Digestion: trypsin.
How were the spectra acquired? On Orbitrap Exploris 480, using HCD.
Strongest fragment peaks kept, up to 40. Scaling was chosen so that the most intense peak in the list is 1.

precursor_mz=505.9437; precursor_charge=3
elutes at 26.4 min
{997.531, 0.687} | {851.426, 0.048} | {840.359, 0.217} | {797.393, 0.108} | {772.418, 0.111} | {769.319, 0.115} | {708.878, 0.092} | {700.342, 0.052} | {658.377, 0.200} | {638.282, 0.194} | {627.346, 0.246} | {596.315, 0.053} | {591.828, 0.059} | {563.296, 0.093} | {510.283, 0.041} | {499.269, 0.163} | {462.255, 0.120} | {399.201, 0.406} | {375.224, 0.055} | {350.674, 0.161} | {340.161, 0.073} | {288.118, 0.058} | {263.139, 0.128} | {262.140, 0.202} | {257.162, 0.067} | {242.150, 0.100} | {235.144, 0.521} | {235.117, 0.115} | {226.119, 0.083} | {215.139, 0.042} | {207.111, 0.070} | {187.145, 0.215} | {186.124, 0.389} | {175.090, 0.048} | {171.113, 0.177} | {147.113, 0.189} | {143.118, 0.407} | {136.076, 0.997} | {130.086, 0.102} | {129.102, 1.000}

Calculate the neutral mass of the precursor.
1514.809 Da. Working: subtract the proton mass 1.00728 from the m/z, then multiply by 3.

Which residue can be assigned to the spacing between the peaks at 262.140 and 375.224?
The residue matching the gap of 113.084 is leucine or isoleucine (L/I), residue mass 113.084.

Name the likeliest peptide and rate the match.
VYAGKPQNPVSLDK [very high]

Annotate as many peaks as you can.
y1+ (147.113); y2+ (262.140); y3+ (375.224); y4+ (462.255); y6+ (658.377); y7+ (772.418); y9+ (997.531); y9++ (499.269); y11++ (591.828); y12++ (627.346); y13++ (708.878); b2+ (263.139); y1-H2O+ (129.102); y1-NH3+ (130.086); a2+ (235.144); internal GK (186.124); internal PQ (226.119); internal AGK (257.162); internal PQN (340.161); Imm-Y (136.076)

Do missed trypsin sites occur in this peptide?
There are none.

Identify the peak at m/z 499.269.
The ion observed at m/z 499.269 is y9++. It represents the last 9 residues (PQNPVSLDK), charge 2+.